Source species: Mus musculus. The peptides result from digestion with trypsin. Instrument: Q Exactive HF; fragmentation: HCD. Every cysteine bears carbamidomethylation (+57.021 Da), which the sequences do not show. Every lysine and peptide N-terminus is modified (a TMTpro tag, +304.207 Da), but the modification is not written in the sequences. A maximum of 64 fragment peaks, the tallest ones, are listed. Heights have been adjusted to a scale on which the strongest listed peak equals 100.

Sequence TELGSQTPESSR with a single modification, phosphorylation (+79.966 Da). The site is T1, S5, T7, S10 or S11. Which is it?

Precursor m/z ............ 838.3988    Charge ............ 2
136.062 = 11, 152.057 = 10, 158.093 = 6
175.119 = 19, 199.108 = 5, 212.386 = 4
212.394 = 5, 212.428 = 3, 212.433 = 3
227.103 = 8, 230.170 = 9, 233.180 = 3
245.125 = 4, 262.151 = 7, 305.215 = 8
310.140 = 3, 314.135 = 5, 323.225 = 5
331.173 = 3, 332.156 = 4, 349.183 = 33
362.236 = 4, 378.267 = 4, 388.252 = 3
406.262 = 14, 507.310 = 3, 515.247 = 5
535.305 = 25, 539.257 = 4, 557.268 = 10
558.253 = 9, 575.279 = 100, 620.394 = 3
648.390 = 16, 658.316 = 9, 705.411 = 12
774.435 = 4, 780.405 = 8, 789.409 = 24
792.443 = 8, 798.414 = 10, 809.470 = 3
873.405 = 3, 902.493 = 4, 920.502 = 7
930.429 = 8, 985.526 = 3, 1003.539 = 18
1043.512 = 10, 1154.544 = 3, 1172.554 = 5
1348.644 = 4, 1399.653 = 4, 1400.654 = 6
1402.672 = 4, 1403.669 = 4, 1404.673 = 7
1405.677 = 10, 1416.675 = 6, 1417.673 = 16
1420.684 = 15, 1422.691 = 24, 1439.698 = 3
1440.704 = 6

The ion evidence from b5 at 792.443 and b6 at 920.502 matches a modified T7 and not a modification on S5. Compatible with y3 at 349.183 and y5 at 575.279: T7. Not compatible: S10. ion(s): y2 at 262.151, y3 at 349.183 and y5 at 575.279 | fits: T7 | does not fit: S11. It sits on T7: TELGSQT(+79.97)PESSR.

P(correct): 0.99
Marked peaks: 575.279 is y5, 349.183 is y3, 535.305 is b2, 789.409 is prec-H3PO4++, 175.119 is y1, 1003.539 is b7-H3PO4, 648.390 is b3, 406.262 is b1, 705.411 is b4, 557.268 is y5-H2O, 1043.512 is y10-H3PO4, 558.253 is y5-NH3, 658.316 is y6-H3PO4, 930.429 is y9-H3PO4, 792.443 is b5, 227.103 is internal PE, 305.215 is tag ion, 262.151 is y2, 920.502 is b6, 158.093 is y1-NH3, 314.135 is internal PES, 1172.554 is y11-H3PO4, 199.108 is internal PE-CO, 774.435 is b5-H2O, 902.493 is b6-H2O, 245.125 is y2-NH3, 332.156 is y3-NH3, 378.267 is a1, 331.173 is y3-H2O, 507.310 is a2, 873.405 is y8-H3PO4, 620.394 is a3